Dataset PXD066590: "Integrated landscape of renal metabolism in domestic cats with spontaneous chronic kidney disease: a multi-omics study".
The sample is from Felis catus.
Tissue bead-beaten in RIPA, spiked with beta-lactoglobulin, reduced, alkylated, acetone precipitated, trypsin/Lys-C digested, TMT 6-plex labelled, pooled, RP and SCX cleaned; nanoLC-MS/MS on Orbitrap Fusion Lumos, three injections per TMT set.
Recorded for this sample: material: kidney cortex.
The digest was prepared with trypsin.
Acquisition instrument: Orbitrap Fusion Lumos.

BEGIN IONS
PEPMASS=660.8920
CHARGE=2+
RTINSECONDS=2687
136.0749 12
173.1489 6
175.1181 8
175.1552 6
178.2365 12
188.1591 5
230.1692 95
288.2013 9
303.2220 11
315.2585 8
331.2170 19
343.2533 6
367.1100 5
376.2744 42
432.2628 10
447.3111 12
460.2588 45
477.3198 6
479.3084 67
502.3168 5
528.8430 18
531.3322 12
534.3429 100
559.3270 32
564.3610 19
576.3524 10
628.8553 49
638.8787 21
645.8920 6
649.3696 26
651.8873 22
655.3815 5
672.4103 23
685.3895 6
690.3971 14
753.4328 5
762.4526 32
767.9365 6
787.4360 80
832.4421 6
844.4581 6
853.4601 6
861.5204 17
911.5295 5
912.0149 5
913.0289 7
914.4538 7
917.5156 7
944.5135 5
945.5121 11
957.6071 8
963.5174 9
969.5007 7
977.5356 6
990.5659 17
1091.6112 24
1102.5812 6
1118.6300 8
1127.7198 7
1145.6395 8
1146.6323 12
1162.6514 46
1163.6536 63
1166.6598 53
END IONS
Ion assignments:
376.2744: y1+ +K[TMT6plex]
477.3198: y2+ +T
534.3429: y3+ +G
649.3696: y4+ +D
762.4526: y5+ +L
861.5204: y6+ +V
990.5659: y7+ +E
331.2170: b1+ +[TMT6plex]-T
460.2588: b2+ +E
559.3270: b3+ +V
672.4103: b4+ +L
787.4360: b5+ +D
844.4581: b6+ +G
945.5121: b7+ +T
303.2220: a1+
432.2628: a2+
531.3322: a3+
917.5156: a7+
651.8873: precursor-H2O++
230.1692: intact tag
Proposed sequence: [TMT6plex]-TEVLDGTK[TMT6plex]
Probability correct: 0.99
Formula: C52[13C]8H103N11[15N]2O19 | Calculated mass: 1319.7702 Da | Precursor error: -0.6 ppm | Explained intensity: 50% | Bonds covered: 7 of 7 | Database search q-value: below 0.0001 | Protein: Cytochrome b-c1 complex subunit Rieske, mitochondrial (UQCRFS1, A0ABI7W692) | Species: Felis catus | Observed mass: 1319.769 Da